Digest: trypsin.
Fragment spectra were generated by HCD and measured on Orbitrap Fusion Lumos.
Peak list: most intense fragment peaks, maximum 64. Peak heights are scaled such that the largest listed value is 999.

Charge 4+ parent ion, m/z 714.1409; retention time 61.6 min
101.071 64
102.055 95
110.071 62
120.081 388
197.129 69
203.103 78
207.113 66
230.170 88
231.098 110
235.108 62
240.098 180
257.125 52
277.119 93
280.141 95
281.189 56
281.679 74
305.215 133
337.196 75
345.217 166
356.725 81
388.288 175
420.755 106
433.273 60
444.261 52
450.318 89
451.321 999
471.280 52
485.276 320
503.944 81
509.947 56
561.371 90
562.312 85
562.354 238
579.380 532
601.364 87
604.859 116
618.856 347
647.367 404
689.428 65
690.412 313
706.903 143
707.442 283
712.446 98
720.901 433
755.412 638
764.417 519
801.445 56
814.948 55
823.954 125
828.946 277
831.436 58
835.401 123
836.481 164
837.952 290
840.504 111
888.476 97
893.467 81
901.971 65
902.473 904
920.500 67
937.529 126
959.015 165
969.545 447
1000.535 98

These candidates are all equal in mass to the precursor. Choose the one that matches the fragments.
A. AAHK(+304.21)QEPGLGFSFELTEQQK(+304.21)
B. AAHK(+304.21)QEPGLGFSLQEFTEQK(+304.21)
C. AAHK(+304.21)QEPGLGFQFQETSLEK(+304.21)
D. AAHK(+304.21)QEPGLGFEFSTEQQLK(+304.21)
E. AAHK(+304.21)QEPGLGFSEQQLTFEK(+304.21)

Choice A, AAHK(+304.21)QEPGLGFSFELTEQQK(+304.21). Compare the matched b and y ions: 21 for A, 15 for B, 12 for C, 13 for D and 16 for E.

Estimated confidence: 99%
Fragment ions: 101.071 imm Q, 102.055 imm E, 110.071 imm H, 120.081 imm F, 203.103 TE-28 internal, 207.113 FS-28 internal, 231.098 TE internal, 235.108 FS internal, 257.125 QQ internal, 277.119 FE internal, 280.141 b3, 281.679 y2-17^2, 305.215 cleaved tag, 356.725 b4^2, 420.755 b5^2, 451.321 y1, 485.276 b6^2, 509.947 b12^3, 561.371 y2-18, 562.312 b8^2, 562.354 y2-17, 579.380 y2, 618.856 b9^2, 647.367 b10^2, 689.428 y3-18, 690.412 y3-17, 707.442 y3, 712.446 b4, 720.901 b11^2, 755.412 b12-18^2, 764.417 b12^2, 828.946 b13-18^2, 836.481 y4, 837.952 b13^2, 840.504 b5, 893.467 b14-18^2, 902.473 b14^2, 920.500 y5-17, 937.529 y5, 959.015 b15^2, 969.545 b6, 1000.535 b16-18^2